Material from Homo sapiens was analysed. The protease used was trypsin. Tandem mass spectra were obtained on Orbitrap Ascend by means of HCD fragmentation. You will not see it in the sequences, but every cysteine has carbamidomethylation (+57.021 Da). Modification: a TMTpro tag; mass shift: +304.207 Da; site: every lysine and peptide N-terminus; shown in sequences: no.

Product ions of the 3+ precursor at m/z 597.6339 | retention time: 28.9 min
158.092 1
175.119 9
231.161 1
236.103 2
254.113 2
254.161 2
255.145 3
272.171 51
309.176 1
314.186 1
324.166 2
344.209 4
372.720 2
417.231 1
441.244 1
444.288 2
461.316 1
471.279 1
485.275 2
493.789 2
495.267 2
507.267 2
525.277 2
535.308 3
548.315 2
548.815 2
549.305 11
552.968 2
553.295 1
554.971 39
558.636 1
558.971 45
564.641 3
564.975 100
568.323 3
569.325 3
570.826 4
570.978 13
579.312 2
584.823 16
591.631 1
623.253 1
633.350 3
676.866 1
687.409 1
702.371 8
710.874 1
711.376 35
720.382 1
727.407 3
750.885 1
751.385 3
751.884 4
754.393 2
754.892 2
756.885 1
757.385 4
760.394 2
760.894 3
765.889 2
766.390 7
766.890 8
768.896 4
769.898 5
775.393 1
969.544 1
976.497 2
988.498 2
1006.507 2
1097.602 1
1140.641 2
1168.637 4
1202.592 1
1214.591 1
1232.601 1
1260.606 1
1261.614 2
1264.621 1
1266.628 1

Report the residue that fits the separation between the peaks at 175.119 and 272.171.
The residue matching the gap of 97.052 is proline (P), residue mass 97.053.

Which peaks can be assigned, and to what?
{"158.092": "y1-17", "175.119": "y1", "231.161": "b1^2+", "254.161": "y2-18", "255.145": "y2-17", "272.171": "y2", "344.209": "b3^2+", "372.720": "b4^2+", "441.244": "b6-17^2+", "461.316": "b1", "485.275": "b7^2+", "525.277": "y5-98", "549.305": "b8^2+", "564.975": "precursor-98^3+", "584.823": "b9^2+", "591.631": "precursor-18^3+", "623.253": "y5", "633.350": "b10^2+", "676.866": "b11^2+", "687.409": "b3", "711.376": "b12-98^2+", "727.407": "b4-17", "969.544": "b7", "1006.507": "y11-98", "1097.602": "b8", "1140.641": "a9", "1168.637": "b9", "1232.601": "y13-98"}

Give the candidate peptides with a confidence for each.
RPEGPGAQAPSS[Phospho]PR
Probability correct: 0.99
Next best: none